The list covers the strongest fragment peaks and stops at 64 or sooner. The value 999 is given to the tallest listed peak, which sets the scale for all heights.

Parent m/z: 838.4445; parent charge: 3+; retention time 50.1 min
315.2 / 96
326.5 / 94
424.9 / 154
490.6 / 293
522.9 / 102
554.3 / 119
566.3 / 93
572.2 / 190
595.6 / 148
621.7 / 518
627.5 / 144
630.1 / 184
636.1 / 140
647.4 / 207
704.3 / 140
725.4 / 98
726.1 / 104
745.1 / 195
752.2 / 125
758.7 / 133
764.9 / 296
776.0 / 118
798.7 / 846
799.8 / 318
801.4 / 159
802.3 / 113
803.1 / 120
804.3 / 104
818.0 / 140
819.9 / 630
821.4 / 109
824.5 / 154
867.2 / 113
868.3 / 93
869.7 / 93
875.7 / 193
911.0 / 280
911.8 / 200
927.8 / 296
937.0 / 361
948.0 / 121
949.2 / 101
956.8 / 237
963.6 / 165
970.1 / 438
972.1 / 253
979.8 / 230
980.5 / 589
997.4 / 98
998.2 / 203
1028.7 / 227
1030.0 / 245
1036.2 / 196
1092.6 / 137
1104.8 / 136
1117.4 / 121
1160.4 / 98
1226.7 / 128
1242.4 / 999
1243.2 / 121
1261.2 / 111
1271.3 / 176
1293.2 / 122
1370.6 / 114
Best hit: M(ox)NQQVSYLYQPYNPAILTLIK
Confidence: 90%
PTMs: oxidation on M1; Molecular formula: C116H181N27O33S; Calculated monoisotopic mass: 2512.3036 Da; Precursor mass error: +3.2 ppm; Share of listed intensity explained: 11%; Organism: Trichococcus patagoniensis
Assigned peaks: 621.7 y11++ | 627.5 b10-H2O++ | 704.3 b6 | 867.2 b7 | 980.5 b8

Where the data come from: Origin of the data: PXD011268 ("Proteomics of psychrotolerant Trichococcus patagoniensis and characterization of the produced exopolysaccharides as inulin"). The analysed material came from Trichococcus patagoniensis. The sample: strain: DSM 18806T; material: cells; treatment: growth at 30 °C; extract: French press lysate, in-gel tryptic digest; fraction: gel slice a. Proteolysis: trypsin. Acquisition: CID on LTQ Orbitrap. Fragment tolerance: 0.5 m/z.